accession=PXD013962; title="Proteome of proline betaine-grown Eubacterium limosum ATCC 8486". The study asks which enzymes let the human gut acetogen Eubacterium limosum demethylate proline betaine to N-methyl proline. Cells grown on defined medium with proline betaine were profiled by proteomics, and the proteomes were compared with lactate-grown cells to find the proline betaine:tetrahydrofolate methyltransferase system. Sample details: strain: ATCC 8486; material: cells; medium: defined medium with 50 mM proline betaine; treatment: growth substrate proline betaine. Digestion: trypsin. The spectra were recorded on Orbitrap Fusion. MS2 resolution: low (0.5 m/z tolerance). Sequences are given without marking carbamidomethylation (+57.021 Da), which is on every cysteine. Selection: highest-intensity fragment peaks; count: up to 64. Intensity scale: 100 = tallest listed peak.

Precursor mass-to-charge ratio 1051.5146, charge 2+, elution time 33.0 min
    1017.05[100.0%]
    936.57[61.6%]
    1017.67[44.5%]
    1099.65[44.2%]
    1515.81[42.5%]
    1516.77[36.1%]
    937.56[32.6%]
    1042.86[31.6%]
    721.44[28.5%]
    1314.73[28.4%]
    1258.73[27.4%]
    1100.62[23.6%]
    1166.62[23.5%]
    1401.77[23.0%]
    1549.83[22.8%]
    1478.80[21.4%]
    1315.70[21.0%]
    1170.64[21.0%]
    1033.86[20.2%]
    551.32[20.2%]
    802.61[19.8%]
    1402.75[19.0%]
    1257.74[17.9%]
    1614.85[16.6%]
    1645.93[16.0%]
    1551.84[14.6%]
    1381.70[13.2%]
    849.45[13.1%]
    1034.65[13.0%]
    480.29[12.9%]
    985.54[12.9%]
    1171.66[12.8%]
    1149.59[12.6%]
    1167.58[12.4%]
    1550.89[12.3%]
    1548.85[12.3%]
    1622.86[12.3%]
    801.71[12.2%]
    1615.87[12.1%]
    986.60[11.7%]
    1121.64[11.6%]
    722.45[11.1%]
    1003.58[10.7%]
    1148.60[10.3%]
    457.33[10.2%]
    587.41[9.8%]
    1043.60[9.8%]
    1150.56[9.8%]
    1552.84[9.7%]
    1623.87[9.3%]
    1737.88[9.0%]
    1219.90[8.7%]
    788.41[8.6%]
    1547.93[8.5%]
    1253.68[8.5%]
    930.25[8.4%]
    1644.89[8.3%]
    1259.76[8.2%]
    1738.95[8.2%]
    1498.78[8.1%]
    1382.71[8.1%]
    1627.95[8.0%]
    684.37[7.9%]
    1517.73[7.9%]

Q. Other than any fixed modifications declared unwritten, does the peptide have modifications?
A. The answer is no.

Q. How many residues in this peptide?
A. 21 residues long.

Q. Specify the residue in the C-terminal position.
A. That is lysine (K).

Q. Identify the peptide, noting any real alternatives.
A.
- TAAMLVNSGSAYSQGLADAFK (99%)

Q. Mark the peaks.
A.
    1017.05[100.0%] unassigned
    936.57[61.6%] y9
    1017.67[44.5%] unassigned
    1099.65[44.2%] y10
    1515.81[42.5%] y15
    1516.77[36.1%] y15 M+1
    937.56[32.6%] y9 M+1
    1042.86[31.6%] prec-H2O^2
    721.44[28.5%] y7
    1314.73[28.4%] y13
    1258.73[27.4%] unassigned
    1100.62[23.6%] y10 M+1
    1166.62[23.5%] b12
    1401.77[23.0%] y14
    1549.83[22.8%] unassigned
    1478.80[21.4%] unassigned
    1315.70[21.0%] y13 M+1
    1170.64[21.0%] y11
    1033.86[20.2%] unassigned
    551.32[20.2%] y5
    802.61[19.8%] unassigned
    1402.75[19.0%] y14 M+1
    1257.74[17.9%] y12
    1614.85[16.6%] y16
    1645.93[16.0%] unassigned
    1551.84[14.6%] b16
    1381.70[13.2%] b14
    849.45[13.1%] y8
    1034.65[13.0%] unassigned
    480.29[12.9%] y4
    985.54[12.9%] b11-H2O
    1171.66[12.8%] y11 M+1
    1149.59[12.6%] b12-NH3
    1167.58[12.4%] b12 M+1
    1550.89[12.3%] unassigned
    1548.85[12.3%] unassigned
    1622.86[12.3%] b17
    801.71[12.2%] unassigned
    1615.87[12.1%] y16 M+1
    986.60[11.7%] unassigned
    1121.64[11.6%] unassigned
    722.45[11.1%] y7 M+1
    1003.58[10.7%] b11
    1148.60[10.3%] b12-H2O
    457.33[10.2%] unassigned
    587.41[9.8%] b6
    1043.60[9.8%] unassigned
    1150.56[9.8%] b12-NH3 M+1
    1552.84[9.7%] b16 M+1
    1623.87[9.3%] b17 M+1
    1737.88[9.0%] b18
    1219.90[8.7%] unassigned
    788.41[8.6%] b8
    1547.93[8.5%] unassigned
    1253.68[8.5%] b13
    930.25[8.4%] y18^2
    1644.89[8.3%] unassigned
    1259.76[8.2%] unassigned
    1738.95[8.2%] b18 M+1
    1498.78[8.1%] y15-NH3
    1382.71[8.1%] b14 M+1
    1627.95[8.0%] unassigned
    684.37[7.9%] b7-NH3
    1517.73[7.9%] unassigned

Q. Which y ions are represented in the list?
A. y4, y5, y7, y8, y9, y10, y11, y12, y13, y14, y15, y16 and y18.